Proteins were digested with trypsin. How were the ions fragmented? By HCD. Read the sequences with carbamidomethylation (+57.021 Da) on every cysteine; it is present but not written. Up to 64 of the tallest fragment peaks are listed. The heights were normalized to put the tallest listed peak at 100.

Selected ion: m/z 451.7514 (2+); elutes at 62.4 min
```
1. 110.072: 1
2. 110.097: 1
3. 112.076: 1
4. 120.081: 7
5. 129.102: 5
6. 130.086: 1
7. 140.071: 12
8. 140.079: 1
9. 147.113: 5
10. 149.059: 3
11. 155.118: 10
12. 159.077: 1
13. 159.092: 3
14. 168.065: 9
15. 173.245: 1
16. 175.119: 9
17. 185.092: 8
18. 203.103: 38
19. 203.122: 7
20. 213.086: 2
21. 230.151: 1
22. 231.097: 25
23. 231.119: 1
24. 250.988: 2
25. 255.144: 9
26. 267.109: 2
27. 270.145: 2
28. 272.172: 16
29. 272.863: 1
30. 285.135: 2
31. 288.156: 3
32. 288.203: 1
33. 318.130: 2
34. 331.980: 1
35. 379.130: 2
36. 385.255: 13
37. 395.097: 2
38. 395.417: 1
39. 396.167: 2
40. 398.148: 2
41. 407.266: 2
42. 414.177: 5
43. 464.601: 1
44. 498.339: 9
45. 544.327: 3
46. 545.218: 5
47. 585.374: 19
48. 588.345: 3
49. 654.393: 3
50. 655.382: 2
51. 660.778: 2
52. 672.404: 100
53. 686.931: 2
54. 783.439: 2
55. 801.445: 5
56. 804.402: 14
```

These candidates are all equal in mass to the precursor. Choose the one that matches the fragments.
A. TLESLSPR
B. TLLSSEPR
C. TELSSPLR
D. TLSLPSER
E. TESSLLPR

E
b and y ions matched in the spectrum: 3 for A, 3 for B, 6 for C, 2 for D and 9 for E.

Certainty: near certain
Identified fragments: y1 175.119, y2 272.172, y3 385.255, y4 498.339, y5 585.374, y6 672.404, y7 801.445, b2 231.097, b3 318.130, y2-17 255.144, y6-18 654.393, y6-17 655.382, y7-18 783.439, b2-18 213.086, a2 203.103, internal-SSL-18 270.145, internal-SSL 288.156